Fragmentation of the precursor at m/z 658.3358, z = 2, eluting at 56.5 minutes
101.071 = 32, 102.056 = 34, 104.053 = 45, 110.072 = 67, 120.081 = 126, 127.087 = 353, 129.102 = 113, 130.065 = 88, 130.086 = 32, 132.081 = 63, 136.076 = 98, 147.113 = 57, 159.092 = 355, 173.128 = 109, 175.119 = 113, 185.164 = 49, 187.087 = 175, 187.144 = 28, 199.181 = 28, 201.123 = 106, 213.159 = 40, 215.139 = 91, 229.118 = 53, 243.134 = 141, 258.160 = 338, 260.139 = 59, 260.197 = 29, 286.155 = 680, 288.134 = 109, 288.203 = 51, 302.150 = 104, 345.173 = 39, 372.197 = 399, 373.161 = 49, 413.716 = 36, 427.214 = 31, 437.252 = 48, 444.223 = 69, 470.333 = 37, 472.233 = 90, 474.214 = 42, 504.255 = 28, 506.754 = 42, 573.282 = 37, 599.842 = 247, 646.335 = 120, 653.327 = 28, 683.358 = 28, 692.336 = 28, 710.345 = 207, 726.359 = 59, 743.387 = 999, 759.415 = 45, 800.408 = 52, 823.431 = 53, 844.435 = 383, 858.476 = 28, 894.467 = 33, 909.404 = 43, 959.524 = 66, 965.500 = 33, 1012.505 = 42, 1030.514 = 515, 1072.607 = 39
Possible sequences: {"VWWTPPTC[Carbamidomethyl]LR": 0.99}
Chemical formula: C62H90N16O14S
Calculated monoisotopic mass: 1314.6543 Da
Explained intensity: 58%
Bonds covered: 6 of 9
Protein's organism: Psylliodes chrysocephalus
Precursor neutral mass: 1314.657 Da
Residues whose order the peaks leave open: V1-W2, P6-C8
What each peak is:
743.387 → y6
286.155 → b2
1030.514 → y8
372.197 → y6 2+
844.435 → y7
159.092 → imm W
258.160 → a2
646.335 → y5
175.119 → y1
288.134 → internal-WT
472.233 → b3
260.139 → internal-WT-CO
726.359 → y6-NH3
288.203 → y2
1012.505 → y8-H2O
474.214 → internal-WWT
506.754 → y8-H2O 2+
573.282 → b4
413.716 → y7-H2O 2+

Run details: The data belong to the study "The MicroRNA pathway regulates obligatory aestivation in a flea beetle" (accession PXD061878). Derived from Psylliodes chrysocephalus. Sample details: material: whole body, adult females (pool of 4). Protein cleavage by trypsin. Acquired on Q Exactive with HCD.